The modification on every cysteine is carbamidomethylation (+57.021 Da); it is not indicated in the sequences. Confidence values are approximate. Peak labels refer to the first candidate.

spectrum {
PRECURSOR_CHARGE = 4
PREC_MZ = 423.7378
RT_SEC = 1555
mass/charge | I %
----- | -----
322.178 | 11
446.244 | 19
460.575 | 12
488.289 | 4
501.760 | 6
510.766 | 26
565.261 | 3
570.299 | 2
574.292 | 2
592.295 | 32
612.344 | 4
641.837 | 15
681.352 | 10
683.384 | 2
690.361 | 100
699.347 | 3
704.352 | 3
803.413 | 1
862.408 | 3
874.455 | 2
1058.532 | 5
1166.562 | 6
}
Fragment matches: 446.244 = y7²⁺, 510.766 = y8²⁺ +E, 592.295 = y9²⁺ +Y, 641.837 = y10²⁺ +V, 690.361 = y11²⁺ +P, 460.575 = y11³⁺, 704.352 = y5-NH3, 803.413 = y6-NH3, 874.455 = y7-NH3, 501.760 = y8-H2O²⁺, 1166.562 = y9-NH3, 681.352 = y11-H2O²⁺, 612.344 = b11-H2O²⁺, 488.289 = internal KPVY
Proposed sequence: LAKPVYEAVRNEFR
Est. probability: 90%
Next best: none close
Chemical formula: C77H122N22O21
Calculated monoisotopic mass: 1690.9155 Da
Precursor error: +3.9 ppm
Explained intensity: 89%
Bond coverage: 5 of 13
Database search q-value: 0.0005
Measured neutral mass: 1690.922 Da
Order taken from the database: L1-K3, A8-R14

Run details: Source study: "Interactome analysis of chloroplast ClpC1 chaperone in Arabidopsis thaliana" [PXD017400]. Sample: Arabidopsis thaliana. Sample details: material: rosette leaf, StrepTactin affinity eluate. Proteolysis was carried out with trypsin. Run on Q Exactive.